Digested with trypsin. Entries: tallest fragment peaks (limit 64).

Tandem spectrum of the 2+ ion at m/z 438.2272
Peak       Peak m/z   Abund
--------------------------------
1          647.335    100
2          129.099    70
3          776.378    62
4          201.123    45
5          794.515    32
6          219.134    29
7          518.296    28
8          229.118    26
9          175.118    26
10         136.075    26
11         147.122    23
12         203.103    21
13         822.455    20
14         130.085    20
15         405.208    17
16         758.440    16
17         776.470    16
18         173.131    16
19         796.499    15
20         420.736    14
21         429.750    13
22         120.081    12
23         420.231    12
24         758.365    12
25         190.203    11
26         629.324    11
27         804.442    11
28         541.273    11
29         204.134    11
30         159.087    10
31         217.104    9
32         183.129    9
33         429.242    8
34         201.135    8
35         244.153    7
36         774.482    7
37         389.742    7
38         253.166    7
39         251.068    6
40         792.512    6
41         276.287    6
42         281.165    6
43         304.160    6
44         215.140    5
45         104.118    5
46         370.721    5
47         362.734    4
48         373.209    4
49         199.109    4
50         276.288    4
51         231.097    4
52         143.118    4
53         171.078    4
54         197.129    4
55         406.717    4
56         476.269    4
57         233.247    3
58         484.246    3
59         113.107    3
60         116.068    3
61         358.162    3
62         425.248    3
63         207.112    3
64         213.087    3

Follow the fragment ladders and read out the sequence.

With m/z 438.2272 and charge 2+, the precursor has a neutral mass of 874.440 Da.

Start at 19.018 (water plus a proton) and follow the y series from the C-terminus:
y1 175.118: +156.100 = R
y2 304.160: +129.042 = E
y3 405.208: +101.048 = T
y4 518.296: +113.088 = L/I
y5 647.335: +129.039 = E
y6 776.378: +129.043 = E
How far from the last y ion to MH+? 99.07 = V

b series, N-terminal residue first, counted from a proton (1.007):
b2 229.118: +228.111 = a gap that may be D + L/I, or E + V, or M + P (this step gives no order)
b3 358.162: +129.044 = E

Peptide match VEELTER; calc. mass 874.440 Da. The steps do not tell L from I, so the letters chosen there are not shown by the ladders.

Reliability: 99%
Matched peaks: 175.118 y1; 304.160 y2; 405.208 y3; 518.296 y4; 647.335 y5; 776.378 y6; 229.118 b2; 358.162 b3; 629.324 y5-H2O; 758.365 y6-H2O; 201.123 a2